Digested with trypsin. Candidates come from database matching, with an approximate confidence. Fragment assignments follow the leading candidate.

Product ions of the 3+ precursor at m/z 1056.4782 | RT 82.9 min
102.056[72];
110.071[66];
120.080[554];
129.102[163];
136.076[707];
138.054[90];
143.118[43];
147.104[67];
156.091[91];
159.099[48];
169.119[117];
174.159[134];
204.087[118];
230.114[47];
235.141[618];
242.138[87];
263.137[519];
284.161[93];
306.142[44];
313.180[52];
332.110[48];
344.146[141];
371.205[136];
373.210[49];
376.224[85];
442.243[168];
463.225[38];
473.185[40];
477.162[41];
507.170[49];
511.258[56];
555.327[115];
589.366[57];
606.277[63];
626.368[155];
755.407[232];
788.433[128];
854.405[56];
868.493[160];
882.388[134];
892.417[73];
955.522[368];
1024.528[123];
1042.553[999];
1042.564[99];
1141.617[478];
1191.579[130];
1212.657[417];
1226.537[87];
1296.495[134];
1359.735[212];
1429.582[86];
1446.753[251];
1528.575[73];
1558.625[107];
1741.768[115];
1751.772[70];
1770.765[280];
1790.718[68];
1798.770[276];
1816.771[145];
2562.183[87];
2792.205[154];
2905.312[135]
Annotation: 102.056 -> immonium E, 110.071 -> immonium H, 120.080 -> immonium F, 129.102 -> y1-H2O, 136.076 -> immonium Y, 235.141 -> a2, 263.137 -> b2, 332.110 -> ESD internal, 344.146 -> LN[Deamidated]D internal, 371.205 -> y3, 376.224 -> b3, 442.243 -> y4, 507.170 -> N[Deamidated]DFE internal, 555.327 -> y5, 606.277 -> b5, 626.368 -> y6, 755.407 -> y7, 868.493 -> y8, 882.388 -> b7, 955.522 -> y9, 1024.528 -> y10-H2O, 1042.553 -> y10, 1141.617 -> y11, 1212.657 -> y12, 1359.735 -> y13, 1429.582 -> b12, 1446.753 -> y14, 1558.625 -> b13, 1790.718 -> b15-H2O, 2562.183 -> y23, 2792.205 -> y25, 2905.312 -> y26
Top hit: YVLN[Deamidated]DFESEESDEYSFAVSSLEALASHK
Posterior probability: 98%
Elemental formula: C140H203N31O53
Theoretical neutral mass: 3166.4143 Da
Mass error: -0.5 ppm
Matched intensity: 72%
Order taken from the database: Y1-V2, N4-D5, F6-E7, S8-D12, S26-K28